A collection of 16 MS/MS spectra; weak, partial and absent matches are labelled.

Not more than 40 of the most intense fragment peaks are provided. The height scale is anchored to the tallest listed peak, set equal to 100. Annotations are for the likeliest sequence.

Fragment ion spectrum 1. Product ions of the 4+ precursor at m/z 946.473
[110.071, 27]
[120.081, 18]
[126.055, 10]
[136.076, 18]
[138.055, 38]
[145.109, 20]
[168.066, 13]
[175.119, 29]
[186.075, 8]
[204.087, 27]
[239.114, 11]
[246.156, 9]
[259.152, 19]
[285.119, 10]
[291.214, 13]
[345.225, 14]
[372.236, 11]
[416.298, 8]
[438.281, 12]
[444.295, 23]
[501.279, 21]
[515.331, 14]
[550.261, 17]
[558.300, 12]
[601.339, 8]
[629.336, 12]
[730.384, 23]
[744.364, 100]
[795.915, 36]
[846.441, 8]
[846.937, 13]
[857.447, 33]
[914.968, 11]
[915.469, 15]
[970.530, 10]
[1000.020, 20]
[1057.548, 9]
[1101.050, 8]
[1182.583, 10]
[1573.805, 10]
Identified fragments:
- 744.36: b6
- 795.92: y14^2+
- 857.45: b7
- 175.12: y1
- 110.07: imm(H)
- 730.38: y7
- 501.28: b3
- 145.11: tag ion
- 1000.02: y18^2+
- 259.15: b1
- 136.08: imm(Y)
- 120.08: imm(F)
- 915.47: y16^2+ isotope
- 846.94: y15^2+ isotope
- 629.34: b5
- 558.30: b4
- 239.11: HT internal
- 372.24: b2
- 914.97: y16^2+
- 1573.81: y14-NH3
- 1182.58: y21^2+
- 970.53: b8
- 246.16: y2
- 846.44: y15^2+
- 601.34: y11^2+
- 1101.05: y20^2+
Call: [iTRAQ4plex]-NLEGADILSNTFYSN[Deamidated]GLHTPYETTIRPTASQAR (confidence 0.90)
Cleavages seen: 18 of 32

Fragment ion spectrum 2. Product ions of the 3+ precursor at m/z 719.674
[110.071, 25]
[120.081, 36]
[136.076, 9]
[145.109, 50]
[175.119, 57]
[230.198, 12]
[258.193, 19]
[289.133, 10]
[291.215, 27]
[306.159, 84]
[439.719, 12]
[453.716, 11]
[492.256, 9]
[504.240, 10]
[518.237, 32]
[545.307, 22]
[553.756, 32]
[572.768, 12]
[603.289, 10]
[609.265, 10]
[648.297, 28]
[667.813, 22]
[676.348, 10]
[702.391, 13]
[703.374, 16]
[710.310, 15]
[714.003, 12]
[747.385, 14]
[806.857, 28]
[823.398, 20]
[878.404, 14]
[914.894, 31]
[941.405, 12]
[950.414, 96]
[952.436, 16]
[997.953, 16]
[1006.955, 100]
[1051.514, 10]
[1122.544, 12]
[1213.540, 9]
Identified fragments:
- 950.41: y17^2+
- 306.16: y2
- 175.12: y1
- 145.11: tag ion
- 553.76: b9^2+
- 518.24: b8^2+
- 914.89: y16^2+
- 806.86: y14^2+
- 110.07: imm(H)
- 545.31: b4
- 667.81: b11^2+
- 823.40: y7
- 258.19: b1
- 952.44: y8
- 710.31: y6
- 747.39: b6
- 230.20: a1
- 1122.54: y10
- 941.41: y17-H2O^2+
- 714.00: p-NH3^3+
- 609.27: y5
- 603.29: b10^2+
- 676.35: b5
- 1051.51: y9
- 289.13: y2-NH3
Call: [iTRAQ4plex]-IASEMAHEAVELTSSEMR plus a sodium ion in place of a proton (+21.982 Da), site not determined (confidence 0.90)

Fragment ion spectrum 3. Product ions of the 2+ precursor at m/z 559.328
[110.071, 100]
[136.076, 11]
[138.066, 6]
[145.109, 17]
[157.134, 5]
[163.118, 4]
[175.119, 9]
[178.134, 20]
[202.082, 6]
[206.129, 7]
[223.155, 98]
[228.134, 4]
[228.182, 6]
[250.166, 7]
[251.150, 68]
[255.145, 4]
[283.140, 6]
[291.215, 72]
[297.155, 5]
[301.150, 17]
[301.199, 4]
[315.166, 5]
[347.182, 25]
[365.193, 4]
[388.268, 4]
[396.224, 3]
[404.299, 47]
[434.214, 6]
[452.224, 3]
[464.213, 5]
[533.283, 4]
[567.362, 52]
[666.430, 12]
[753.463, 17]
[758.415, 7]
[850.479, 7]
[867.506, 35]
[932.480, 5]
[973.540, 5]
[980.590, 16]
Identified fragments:
- 110.07: imm(H)
- 223.16: a2
- 291.22: y1
- 251.15: b2
- 567.36: y3
- 404.30: y2
- 867.51: y6
- 347.18: b3-H2O
- 145.11: tag ion
- 301.15: NSV internal
- 753.46: y5
- 980.59: y7
- 666.43: y4
- 136.08: imm(Y)
- 850.48: y6-NH3
- 283.14: NSV-H2O internal
- 434.21: b4-H2O
- 202.08: NS internal
- 297.16: LNS-H2O internal
- 464.21: NSVY internal
- 315.17: LNS internal
- 228.13: LN internal
- 365.19: b3
- 533.28: b5-H2O
- 452.22: b4
Call: HLNSVYLK[iTRAQ4plex] (confidence 0.99)
Cleavages seen: 7 of 7

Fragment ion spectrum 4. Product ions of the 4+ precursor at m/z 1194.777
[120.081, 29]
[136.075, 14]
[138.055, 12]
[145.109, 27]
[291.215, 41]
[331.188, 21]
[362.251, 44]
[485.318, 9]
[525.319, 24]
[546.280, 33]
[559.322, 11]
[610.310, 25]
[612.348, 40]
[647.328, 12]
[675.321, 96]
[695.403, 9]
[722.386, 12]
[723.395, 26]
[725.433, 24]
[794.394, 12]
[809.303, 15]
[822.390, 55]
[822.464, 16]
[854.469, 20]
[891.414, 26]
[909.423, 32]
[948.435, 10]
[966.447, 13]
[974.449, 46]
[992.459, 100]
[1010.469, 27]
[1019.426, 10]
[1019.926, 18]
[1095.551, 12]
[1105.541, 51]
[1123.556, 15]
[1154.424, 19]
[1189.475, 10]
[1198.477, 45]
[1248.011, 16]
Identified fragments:
- 1198.48: b17^2+
- 362.25: y2
- 291.22: y1
- 612.35: y4
- 120.08: imm(F)
- 145.11: tag ion
- 525.32: y3
- 725.43: y5
- 854.47: y6
- 1154.42: b8
- 1019.93: b14^2+ isotope
- 1248.01: b18^2+
- 809.30: b5
- 136.08: imm(Y)
- 1019.43: b14^2+
- 1189.48: b17-H2O^2+
Call: [iTRAQ4plex]-TC[Carbamidomethyl]NC[Carbamidomethyl]ETEDYGEK[iTRAQ4plex]FDENDVITC[Carbamidomethyl]FANFETDEVELSYAK[iTRAQ4plex] via the M+1 peak (confidence 0.70) / [iTRAQ4plex]-TC[Carbamidomethyl]NC[Carbamidomethyl]ETEDYGEK[iTRAQ4plex]FDENDVITC[Carbamidomethyl]FAN[Deamidated]FETDEVELSYAK[iTRAQ4plex] (confidence 0.20)

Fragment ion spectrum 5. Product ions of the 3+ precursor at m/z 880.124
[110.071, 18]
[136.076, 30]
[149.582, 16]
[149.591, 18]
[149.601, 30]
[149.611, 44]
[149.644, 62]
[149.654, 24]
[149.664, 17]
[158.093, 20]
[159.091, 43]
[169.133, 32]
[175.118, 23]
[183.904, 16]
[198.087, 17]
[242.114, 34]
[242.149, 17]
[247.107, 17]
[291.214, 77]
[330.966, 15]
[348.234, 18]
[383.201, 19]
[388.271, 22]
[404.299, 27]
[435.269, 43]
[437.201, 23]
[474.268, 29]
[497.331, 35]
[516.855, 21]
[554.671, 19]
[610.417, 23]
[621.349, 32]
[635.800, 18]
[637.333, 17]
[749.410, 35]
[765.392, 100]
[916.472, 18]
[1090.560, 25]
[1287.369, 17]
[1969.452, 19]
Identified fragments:
- 765.39: b5
- 291.21: y1
- 159.09: imm(W)
- 435.27: y3
- 749.41: y6
- 621.35: y4
- 136.08: imm(Y)
- 474.27: b3
- 1090.56: b8
- 348.23: y2
- 637.33: b4
Call: [iTRAQ4plex]-SLEYQPVEC[Carbamidomethyl]AVVINAAGAWSGK[iTRAQ4plex] via the M+1 peak (confidence 0.90)
Cleavages seen: 9 of 21

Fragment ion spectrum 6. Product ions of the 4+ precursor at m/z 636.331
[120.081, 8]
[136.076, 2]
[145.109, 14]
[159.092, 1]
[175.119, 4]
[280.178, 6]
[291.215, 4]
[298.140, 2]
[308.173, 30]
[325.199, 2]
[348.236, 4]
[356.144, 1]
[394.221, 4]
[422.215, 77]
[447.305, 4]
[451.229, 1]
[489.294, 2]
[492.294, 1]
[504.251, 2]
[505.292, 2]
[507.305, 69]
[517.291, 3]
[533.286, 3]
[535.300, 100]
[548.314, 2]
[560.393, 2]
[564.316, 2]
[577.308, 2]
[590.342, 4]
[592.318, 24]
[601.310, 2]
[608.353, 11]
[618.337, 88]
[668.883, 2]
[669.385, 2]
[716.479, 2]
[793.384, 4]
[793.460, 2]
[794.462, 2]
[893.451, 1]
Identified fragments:
- 145.11: tag ion
- 120.08: imm(F)
- 175.12: y1
- 517.29: b3-NH3
- 504.25: y4
Call: [iTRAQ4plex]-KNFESLSEAFSVASAAAALSQNR (confidence 0.45)

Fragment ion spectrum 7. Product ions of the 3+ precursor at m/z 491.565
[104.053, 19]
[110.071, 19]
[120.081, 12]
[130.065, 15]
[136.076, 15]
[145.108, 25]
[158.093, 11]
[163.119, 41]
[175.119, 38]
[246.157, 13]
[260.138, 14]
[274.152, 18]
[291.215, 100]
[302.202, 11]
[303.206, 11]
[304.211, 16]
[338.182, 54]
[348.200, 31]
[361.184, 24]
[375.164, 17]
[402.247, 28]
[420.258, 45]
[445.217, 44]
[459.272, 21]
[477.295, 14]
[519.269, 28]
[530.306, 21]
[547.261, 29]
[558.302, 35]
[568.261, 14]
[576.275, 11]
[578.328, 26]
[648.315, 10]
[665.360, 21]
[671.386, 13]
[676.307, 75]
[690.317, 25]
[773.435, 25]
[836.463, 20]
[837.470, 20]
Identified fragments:
- 338.18: y2
- 175.12: y1
- 145.11: tag ion
- 375.16: b2
- 136.08: imm(Y)
- 568.26: b9^2+
- 260.14: b1
- 120.08: imm(F)
- 158.09: y1-NH3
Call: [iTRAQ4plex]-DDIGRN[Deamidated]GFDYR (confidence 0.40)

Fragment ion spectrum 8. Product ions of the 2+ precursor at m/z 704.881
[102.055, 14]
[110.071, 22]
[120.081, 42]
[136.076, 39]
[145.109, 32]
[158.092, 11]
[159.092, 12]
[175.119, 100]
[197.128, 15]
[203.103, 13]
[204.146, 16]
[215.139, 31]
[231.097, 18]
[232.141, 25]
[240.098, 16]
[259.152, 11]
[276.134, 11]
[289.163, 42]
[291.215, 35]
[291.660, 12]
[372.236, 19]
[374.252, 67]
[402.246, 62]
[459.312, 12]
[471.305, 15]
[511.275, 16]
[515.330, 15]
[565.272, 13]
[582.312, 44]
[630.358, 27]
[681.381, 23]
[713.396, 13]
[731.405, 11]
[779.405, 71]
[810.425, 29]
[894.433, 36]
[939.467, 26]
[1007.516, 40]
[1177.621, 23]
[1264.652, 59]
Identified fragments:
- 175.12: y1
- 779.41: y6
- 374.25: a3
- 402.25: b3
- 120.08: imm(F)
- 289.16: b2
- 1007.52: y8
- 894.43: y7
- 145.11: tag ion
- 215.14: TL internal
- 630.36: b5
- 232.14: b1
- 1177.62: y10
- 204.15: a1
- 197.13: TL-H2O internal
- 515.33: b4
- 565.27: y4
- 713.40: b6-H2O
- 158.09: y1-NH3
- 276.13: FQ internal
- 731.41: b6
Call: [iTRAQ4plex]-SGIIDTLFQDR (confidence 0.99)
Cleavages seen: 8 of 10

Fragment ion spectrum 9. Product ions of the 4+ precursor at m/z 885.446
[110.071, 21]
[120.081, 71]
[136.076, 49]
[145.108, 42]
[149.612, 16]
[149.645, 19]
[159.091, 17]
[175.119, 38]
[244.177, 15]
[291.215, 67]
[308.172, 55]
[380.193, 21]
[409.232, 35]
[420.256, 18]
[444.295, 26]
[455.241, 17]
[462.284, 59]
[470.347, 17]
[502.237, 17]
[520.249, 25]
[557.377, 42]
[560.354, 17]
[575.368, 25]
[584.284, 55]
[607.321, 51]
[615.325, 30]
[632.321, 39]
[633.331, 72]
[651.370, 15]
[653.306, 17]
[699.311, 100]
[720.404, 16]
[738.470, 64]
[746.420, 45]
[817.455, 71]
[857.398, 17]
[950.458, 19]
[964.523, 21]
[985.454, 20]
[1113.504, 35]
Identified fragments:
- 633.33: b5
- 817.46: b7
- 120.08: imm(F)
- 136.08: imm(Y)
- 746.42: b6
- 145.11: tag ion
- 632.32: y5
- 175.12: y1
- 1113.50: y10
- 615.33: b5-H2O
- 520.25: b4
- 964.52: b8
- 110.07: imm(H)
- 985.45: y8
- 950.46: y18^2+
- 502.24: b4-H2O
Call: [iTRAQ4plex]-NSSSIIAFAVGGQYVPGN[Deamidated]GFSLIGAHTDSPC[Carbamidomethyl]LR via the M+1 peak (confidence 0.85)
Cleavages seen: 10 of 32

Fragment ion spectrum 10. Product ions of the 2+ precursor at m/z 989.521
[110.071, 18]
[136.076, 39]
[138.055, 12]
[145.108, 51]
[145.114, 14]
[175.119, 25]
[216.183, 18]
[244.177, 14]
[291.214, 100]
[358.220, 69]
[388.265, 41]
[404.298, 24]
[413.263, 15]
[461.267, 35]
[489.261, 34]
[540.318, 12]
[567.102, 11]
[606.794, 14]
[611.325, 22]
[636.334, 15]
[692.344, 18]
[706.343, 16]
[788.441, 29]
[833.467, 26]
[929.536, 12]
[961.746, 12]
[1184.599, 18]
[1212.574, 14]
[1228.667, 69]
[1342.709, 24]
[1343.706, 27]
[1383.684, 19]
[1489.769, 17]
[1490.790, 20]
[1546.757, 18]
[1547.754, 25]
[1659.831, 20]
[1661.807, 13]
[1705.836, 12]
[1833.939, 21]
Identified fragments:
- 291.21: y1
- 1228.67: y9
- 358.22: b2
- 145.11: tag ion
- 136.08: imm(Y)
- 461.27: a3
- 489.26: b3
- 1343.71: y10 isotope
- 404.30: y2
- 1342.71: y10
- 216.18: a1
- 1489.77: y11
- 636.33: b4
- 244.18: b1
- 1212.57: b9
Call: [iTRAQ4plex]-VNMFNPTLEAQYIK[iTRAQ4plex] and a sodium ion in place of a proton (+21.982 Da), position not fixed by the fragments (confidence 0.90)

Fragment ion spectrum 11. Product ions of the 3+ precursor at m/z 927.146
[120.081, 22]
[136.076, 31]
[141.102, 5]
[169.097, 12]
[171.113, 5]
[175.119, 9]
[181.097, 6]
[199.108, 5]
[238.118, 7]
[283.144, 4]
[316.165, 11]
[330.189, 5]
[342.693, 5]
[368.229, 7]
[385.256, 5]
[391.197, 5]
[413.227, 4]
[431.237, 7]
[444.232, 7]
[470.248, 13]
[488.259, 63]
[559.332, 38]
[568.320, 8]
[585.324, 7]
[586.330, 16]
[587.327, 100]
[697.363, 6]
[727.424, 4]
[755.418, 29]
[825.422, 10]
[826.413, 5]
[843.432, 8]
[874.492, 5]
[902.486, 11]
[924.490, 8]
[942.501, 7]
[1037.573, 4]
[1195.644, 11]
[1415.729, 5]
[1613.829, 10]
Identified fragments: none made
Call: unidentified

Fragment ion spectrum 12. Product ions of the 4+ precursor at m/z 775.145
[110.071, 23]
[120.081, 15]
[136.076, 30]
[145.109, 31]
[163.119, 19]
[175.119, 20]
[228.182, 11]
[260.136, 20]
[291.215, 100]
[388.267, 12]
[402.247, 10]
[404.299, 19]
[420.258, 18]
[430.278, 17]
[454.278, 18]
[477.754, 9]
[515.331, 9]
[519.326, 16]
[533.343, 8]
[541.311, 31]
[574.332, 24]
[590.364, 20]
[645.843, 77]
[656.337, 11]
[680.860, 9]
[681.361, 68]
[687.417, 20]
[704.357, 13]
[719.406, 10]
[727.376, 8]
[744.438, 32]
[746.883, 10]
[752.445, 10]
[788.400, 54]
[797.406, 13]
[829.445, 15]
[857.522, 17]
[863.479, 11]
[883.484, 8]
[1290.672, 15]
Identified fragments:
- 291.22: y1
- 645.84: b10^2+
- 681.36: b11^2+
- 788.40: b13-H2O^2+
- 145.11: tag ion
- 541.31: y3
- 136.08: imm(Y)
- 454.28: y2
- 1290.67: b10
- 797.41: b13^2+
- 656.34: y4
- 746.88: b12^2+
- 727.38: y5
Call: [iTRAQ4plex]-GK[iTRAQ4plex]PTLESSSDAMTVVLSTDYAN[Deamidated]SYK[iTRAQ4plex] (confidence 0.90)
Cleavages seen: 9 of 24

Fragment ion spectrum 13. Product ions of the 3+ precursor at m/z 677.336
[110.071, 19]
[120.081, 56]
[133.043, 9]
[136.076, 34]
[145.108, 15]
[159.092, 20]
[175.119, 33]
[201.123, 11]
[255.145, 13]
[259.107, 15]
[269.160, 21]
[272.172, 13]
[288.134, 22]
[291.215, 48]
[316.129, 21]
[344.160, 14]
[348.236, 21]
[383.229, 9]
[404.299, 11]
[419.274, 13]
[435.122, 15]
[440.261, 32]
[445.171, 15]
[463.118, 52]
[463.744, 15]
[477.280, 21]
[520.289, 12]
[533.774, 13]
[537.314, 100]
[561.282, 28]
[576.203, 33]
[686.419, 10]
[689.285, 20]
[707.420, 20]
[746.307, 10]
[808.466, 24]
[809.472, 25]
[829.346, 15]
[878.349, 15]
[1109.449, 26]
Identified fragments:
- 120.08: imm(F)
- 175.12: y1
- 561.28: b4
- 145.11: tag ion
- 686.42: y6
- 133.04: imm(C(cam))
Call: [iTRAQ4plex]-GMLDMC[Carbamidomethyl]GFDTAALDVIR via the M+1 peak (confidence 0.45)

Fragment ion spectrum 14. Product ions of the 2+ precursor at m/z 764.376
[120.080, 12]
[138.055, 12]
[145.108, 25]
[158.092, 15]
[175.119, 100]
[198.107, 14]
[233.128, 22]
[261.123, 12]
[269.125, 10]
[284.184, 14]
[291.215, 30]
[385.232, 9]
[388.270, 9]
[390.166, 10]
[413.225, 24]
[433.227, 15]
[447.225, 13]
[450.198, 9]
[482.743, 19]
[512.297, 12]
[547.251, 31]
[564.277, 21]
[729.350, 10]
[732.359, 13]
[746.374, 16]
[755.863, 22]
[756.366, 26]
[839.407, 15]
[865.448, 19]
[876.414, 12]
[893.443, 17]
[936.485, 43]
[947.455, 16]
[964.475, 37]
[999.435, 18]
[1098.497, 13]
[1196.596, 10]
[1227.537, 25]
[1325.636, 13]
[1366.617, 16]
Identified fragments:
- 175.12: y1
- 936.49: a7
- 964.48: b7
- 547.25: y4-NH3
- 756.37: p-NH3^2+ isotope
- 1227.54: y10
- 145.11: tag ion
- 413.23: b2-NH3
- 755.86: p-NH3^2+
- 233.13: PY-CO internal
- 564.28: y4
- 865.45: a6
- 482.74: b7^2+
- 999.44: y8
- 893.44: b6
- 947.46: b7-NH3
- 746.37: b5
- 839.41: y7
- 158.09: y1-NH3
- 447.23: b6^2+
- 1098.50: y9
- 512.30: b3-NH3
- 120.08: imm(F)
- 876.41: b6-NH3
- 261.12: PY internal
- 390.17: PYE internal
- 729.35: b5-NH3
- 450.20: y3-NH3
Call: [iTRAQ4plex]-REVC[Carbamidomethyl]GFAPYER (confidence 0.99)
Cleavages seen: 8 of 10

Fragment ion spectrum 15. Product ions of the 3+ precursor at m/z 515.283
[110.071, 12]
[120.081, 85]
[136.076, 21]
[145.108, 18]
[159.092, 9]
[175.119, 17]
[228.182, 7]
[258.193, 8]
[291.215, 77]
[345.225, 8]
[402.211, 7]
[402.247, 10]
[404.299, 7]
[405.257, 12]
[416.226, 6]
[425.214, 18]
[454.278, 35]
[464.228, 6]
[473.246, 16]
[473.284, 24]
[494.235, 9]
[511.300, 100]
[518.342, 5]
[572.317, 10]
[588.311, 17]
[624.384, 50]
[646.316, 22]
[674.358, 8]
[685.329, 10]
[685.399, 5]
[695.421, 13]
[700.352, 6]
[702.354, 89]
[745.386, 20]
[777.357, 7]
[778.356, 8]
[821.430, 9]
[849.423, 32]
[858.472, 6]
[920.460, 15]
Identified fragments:
- 511.30: y3
- 702.35: b5
- 120.08: imm(F)
- 291.22: y1
- 624.38: y4
- 454.28: y2
- 849.42: b6
- 473.28: b3
- 136.08: imm(Y)
- 145.11: tag ion
- 588.31: b4
- 920.46: b7
- 695.42: y5
- 685.33: b5-NH3
- 821.43: a6
- 258.19: b1
- 345.23: b2
- 674.36: a5
Call: [iTRAQ4plex]-LSQN[Deamidated]NFALGYK[iTRAQ4plex] (confidence 0.98)
Cleavages seen: 10 of 10

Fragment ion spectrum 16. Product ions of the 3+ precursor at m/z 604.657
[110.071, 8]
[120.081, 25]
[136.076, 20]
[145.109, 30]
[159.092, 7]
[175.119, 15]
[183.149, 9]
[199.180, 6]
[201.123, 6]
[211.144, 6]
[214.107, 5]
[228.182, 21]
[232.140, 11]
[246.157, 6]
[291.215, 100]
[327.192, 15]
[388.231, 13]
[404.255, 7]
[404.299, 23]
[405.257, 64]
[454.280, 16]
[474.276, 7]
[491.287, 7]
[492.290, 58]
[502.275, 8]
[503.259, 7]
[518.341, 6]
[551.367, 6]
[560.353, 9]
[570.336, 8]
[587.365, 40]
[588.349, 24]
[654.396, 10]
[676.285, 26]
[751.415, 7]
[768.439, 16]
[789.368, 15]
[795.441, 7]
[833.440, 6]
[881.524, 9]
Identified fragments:
- 291.22: y1
- 145.11: tag ion
- 676.29: b5
- 120.08: imm(F)
- 404.30: y2
- 789.37: b6
- 795.44: y5
- 551.37: y3
Call: [iTRAQ4plex]-AC[Carbamidomethyl]ANDLLIDEFLK[iTRAQ4plex] via the M+2 peak (confidence 0.75) / [iTRAQ4plex]-TNSRAESLEEFIK[iTRAQ4plex] (confidence 0.15)

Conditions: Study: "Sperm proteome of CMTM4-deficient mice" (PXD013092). Sampled organism(s): Mus musculus. Experimental condition: material: sperm; itraq mix: Cmtm4 knockout and wild type. Proteins were subjected to digestion with trypsin. The measurements were made on Q Exactive.